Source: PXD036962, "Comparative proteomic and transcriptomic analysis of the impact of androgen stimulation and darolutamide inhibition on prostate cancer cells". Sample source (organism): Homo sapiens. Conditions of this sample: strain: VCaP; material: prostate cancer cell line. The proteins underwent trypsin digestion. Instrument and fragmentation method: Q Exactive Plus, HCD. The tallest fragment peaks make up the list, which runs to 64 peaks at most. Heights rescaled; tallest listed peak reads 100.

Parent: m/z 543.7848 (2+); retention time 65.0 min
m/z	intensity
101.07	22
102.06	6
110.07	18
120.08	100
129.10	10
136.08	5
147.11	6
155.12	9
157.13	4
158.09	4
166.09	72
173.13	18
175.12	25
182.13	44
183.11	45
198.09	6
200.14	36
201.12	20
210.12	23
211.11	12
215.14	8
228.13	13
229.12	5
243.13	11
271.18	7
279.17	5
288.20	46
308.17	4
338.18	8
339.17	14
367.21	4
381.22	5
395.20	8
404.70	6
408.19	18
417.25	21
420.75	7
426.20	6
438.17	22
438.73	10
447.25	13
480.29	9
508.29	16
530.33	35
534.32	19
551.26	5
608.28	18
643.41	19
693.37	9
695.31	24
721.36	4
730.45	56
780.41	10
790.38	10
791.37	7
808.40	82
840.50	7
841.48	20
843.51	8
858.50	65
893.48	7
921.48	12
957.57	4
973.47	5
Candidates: {"LSGLHGQDLF": "99%"}
PTMs: none
Chemical formula: C49H75N13O15
Precursor error: +4.1 ppm
Bond coverage: 6 of 9
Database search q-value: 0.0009
Protein match: Prostatic acid phosphatase (ACP3, P15309)
Protein's organism: Homo sapiens
Residues whose order the peaks leave open: G3-H5, G6-Q7
What each peak is:
101.07	22	Imm-Q
102.06	6	unassigned
110.07	18	Imm-H
120.08	100	Imm-F
129.10	10	unassigned
136.08	5	unassigned
147.11	6	unassigned
155.12	9	unassigned
157.13	4	unassigned
158.09	4	unassigned
166.09	72	y1
173.13	18	a2
175.12	25	unassigned
182.13	44	unassigned
183.11	45	b2-18
198.09	6	unassigned
200.14	36	unassigned
201.12	20	b2
210.12	23	unassigned
211.11	12	unassigned
215.14	8	unassigned
228.13	13	unassigned
229.12	5	unassigned
243.13	11	unassigned
271.18	7	unassigned
279.17	5	y2
288.20	46	unassigned
308.17	4	internal GLH
338.18	8	b7-18^2
339.17	14	unassigned
367.21	4	unassigned
381.22	5	unassigned
395.20	8	internal SGLH
404.70	6	b8^2
408.19	18	unassigned
417.25	21	unassigned
420.75	7	unassigned
426.20	6	unassigned
438.17	22	internal HGQD
438.73	10	unassigned
447.25	13	unassigned
480.29	9	a5
508.29	16	b5
530.33	35	unassigned
534.32	19	unassigned
551.26	5	unassigned
608.28	18	unassigned
643.41	19	unassigned
693.37	9	b7
695.31	24	unassigned
721.36	4	unassigned
730.45	56	unassigned
780.41	10	unassigned
790.38	10	b8-18
791.37	7	b8-17
808.40	82	b8
840.50	7	unassigned
841.48	20	unassigned
843.51	8	unassigned
858.50	65	unassigned
893.48	7	a9
921.48	12	b9
957.57	4	unassigned
973.47	5	y9